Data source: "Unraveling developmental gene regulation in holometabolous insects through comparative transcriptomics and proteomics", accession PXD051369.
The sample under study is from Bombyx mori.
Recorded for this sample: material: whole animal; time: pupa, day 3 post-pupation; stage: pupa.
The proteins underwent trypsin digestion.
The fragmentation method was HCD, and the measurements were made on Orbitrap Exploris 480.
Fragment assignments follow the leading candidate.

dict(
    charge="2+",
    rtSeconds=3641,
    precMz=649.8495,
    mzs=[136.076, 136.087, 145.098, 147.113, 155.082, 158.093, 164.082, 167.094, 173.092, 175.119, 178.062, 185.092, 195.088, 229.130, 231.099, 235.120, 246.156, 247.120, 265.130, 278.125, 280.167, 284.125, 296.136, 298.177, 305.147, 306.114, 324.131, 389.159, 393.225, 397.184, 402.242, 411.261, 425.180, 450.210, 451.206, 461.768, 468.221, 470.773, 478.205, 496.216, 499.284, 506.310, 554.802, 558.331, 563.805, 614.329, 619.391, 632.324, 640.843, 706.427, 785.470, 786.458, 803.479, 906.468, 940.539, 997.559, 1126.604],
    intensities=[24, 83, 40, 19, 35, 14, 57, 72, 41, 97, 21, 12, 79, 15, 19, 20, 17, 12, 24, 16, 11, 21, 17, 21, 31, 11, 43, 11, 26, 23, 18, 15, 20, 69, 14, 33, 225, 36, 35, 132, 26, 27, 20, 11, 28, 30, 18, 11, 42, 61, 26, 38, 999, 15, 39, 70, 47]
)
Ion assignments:
y1	175.119
y2	246.156
y3	393.225
y4	506.310
y5	619.391
y6	706.427
y7	803.479
y7++	402.242
y8	940.539
y8++	470.773
y9	997.559
y9++	499.284
y10	1126.604
y10++	563.805
y11++	614.329
b2	173.092
b5	496.216
b9	906.468
y1-NH3	158.093
y2-NH3	229.130
y7-H2O	785.470
y7-NH3	786.458
y8-H2O++	461.768
y10-H2O++	554.802
b2-H2O	155.082
b3-H2O	284.125
b5-H2O	478.205
a2	145.098
a5	468.221
p-H2O++	640.843
internal-GH-CO	167.094
internal-PS	185.092
internal-GH	195.088
internal-TE	231.099
internal-HP	235.120
internal-PSL-H2O	280.167
internal-PSL	298.177
internal-EGH	324.131
internal-PSLL	411.261
internal-TEGH	425.180
internal-PSLLF	558.331
Sequence: ATEGHPSLLFAR, probability 99%
Mods: none; Matched intensity: 85%; Measured neutral mass: 1297.684 Da; Order taken from the database: none